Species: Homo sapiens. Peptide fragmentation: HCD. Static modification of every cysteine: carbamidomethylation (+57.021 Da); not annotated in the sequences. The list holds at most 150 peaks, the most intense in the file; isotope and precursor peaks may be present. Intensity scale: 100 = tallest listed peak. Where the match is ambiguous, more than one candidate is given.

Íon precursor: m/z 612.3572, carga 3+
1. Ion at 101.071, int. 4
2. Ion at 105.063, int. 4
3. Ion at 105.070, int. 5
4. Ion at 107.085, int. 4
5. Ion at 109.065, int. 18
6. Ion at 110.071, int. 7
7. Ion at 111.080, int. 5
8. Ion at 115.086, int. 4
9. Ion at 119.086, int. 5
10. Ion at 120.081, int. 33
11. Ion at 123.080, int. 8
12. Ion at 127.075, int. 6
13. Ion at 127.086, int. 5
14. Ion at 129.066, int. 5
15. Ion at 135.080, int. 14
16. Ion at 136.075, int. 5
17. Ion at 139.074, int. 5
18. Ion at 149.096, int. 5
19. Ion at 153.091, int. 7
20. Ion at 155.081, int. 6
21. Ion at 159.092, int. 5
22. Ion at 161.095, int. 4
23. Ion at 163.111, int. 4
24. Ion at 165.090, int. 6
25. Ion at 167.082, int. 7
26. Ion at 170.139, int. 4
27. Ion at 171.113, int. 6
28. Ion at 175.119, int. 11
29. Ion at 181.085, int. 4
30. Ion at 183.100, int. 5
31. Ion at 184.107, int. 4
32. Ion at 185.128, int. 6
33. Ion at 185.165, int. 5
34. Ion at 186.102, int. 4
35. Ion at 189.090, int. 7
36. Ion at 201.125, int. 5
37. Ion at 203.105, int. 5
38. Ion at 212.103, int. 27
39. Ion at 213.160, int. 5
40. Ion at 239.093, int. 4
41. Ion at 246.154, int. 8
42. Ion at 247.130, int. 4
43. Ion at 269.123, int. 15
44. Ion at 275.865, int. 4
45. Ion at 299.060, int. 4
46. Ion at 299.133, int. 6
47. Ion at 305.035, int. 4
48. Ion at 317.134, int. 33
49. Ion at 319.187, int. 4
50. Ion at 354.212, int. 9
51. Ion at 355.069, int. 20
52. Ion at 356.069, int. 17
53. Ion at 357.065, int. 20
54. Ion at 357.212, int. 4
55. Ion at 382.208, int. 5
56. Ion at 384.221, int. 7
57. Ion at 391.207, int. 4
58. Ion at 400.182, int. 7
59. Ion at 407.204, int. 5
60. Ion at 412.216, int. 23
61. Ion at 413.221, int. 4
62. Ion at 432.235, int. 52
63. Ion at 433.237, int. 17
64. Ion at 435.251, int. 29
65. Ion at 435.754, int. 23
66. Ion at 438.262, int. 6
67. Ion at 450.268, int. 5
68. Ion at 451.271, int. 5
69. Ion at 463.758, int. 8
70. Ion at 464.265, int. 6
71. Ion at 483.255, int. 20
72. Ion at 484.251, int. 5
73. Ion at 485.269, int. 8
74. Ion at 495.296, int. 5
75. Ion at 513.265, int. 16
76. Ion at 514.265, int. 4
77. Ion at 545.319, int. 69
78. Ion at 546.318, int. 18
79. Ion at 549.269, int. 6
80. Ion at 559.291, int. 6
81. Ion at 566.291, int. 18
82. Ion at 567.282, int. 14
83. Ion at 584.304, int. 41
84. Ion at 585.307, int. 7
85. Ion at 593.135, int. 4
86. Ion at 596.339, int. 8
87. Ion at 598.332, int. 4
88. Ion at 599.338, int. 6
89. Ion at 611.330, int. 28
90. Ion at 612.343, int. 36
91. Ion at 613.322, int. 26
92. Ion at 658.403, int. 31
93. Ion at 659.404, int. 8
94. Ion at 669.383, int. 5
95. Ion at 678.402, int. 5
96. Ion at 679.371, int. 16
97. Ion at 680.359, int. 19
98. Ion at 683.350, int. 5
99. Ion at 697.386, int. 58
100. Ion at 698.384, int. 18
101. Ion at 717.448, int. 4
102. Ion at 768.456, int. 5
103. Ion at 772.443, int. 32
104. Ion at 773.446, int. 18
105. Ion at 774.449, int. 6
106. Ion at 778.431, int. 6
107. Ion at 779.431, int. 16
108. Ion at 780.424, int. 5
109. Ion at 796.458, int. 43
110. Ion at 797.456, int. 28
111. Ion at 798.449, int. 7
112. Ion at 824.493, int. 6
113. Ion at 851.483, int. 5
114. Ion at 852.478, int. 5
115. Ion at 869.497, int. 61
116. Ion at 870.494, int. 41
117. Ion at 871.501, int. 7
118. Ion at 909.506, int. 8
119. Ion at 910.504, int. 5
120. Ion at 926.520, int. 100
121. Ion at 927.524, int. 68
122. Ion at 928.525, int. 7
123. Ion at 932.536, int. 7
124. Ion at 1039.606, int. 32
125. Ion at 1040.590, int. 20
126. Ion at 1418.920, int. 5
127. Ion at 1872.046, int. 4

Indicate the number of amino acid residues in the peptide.
It has 17 residues.

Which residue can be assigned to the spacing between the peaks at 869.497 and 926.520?
The residue matching the gap of 57.023 is glycine (G), residue mass 57.021.

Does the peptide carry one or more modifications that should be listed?
No.

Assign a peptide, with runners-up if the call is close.
TPSNIAIVLGPNLLWAR, 99%

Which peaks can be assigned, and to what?
internal GP-CO = 127.086; internal GP = 155.081; W immonium = 159.092; a(2) = 171.113; y(1) = 175.119; internal PN-CO = 184.107; internal IA = 185.128; internal IV-CO = 185.165; internal PN = 212.103; internal IV = 213.160; y(2) = 246.154; internal GPN = 269.123; internal PSN = 299.133; internal LGPN = 382.208; b(4) = 400.182; internal PSNI = 412.216; internal PSNI iso1 = 413.221; y(3) = 432.235; y(3) iso1 = 433.237; y(7)++ = 435.251; y(7)++ iso1 = 435.754; y(8)++ = 463.758; internal PSNIA = 483.255; a(5) = 485.269; b(5) = 513.265; b(5) iso1 = 514.265; y(4) = 545.319; y(15)+++ = 546.318; b(6)-H2O = 566.291; b(6)-NH3 = 567.282; b(6) = 584.304; b(6) iso1 = 585.307; internal PSNIAI = 596.339; y(5) = 658.403; y(5) iso1 = 659.404; b(7)-H2O = 679.371; b(7)-NH3 = 680.359; b(7) = 697.386; b(7) iso1 = 698.384; a(8) = 768.456; y(6) = 772.443; y(6) iso1 = 773.446; y(6) iso2 = 774.449; b(8)-NH3 = 779.431; b(8) = 796.458; b(8) iso1 = 797.456; y(7)-NH3 = 852.478; y(7) = 869.497; y(7) iso1 = 870.494; y(7) iso2 = 871.501; y(8) = 926.520; y(8) iso1 = 927.524; y(8) iso2 = 928.525; y(9) = 1039.606